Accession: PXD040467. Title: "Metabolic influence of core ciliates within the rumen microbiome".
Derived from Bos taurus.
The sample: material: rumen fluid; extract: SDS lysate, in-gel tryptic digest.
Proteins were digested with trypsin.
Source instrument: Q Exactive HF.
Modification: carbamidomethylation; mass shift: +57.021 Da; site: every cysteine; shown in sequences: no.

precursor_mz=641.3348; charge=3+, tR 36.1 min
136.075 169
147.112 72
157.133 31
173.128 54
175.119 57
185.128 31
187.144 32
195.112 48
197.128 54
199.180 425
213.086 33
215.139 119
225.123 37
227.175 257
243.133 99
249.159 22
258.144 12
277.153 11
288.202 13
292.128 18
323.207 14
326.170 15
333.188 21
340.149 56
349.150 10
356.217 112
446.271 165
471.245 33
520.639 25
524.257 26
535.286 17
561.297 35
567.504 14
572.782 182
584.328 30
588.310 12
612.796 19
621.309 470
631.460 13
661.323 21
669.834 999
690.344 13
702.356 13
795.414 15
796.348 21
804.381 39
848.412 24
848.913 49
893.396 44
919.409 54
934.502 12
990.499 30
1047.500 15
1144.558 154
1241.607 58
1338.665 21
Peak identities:
  175.119 y1 +R
  333.188 y3 +GT
  446.271 y4 +L
  561.297 y5 +D
  690.344 y6 +E
  804.381 y7 +N
  919.409 y8 +D
  1047.500 y9 +K
  524.257 y9^2
  1144.558 y10 +P
  572.782 y10^2
  1241.607 y11 +P
  621.309 y11^2
  1338.665 y12 +P
  669.834 y12^2
  848.412 y15^2 +ELD
  227.175 b2 +LL
  356.217 b3 +E
  584.328 b5 +LD
  612.796 y11-17^2
  661.323 y12-17^2
  199.180 a2
  195.112 int PP
  213.086 int DP
  215.139 int LE-28
  225.123 int LE-18
  243.133 int LE
  323.207 int PPK
  326.170 int LDP
  471.245 int LELD
  535.286 int PPPKD
Proposed peptide: LLELDPPPKDNEDLGTR
Reliability: 99%
Modified residues: none | Explained intensity: 81% | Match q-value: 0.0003 | Observed mass: 1920.983 Da | Order not fixed by the main ion series: L4-D5, G15-T16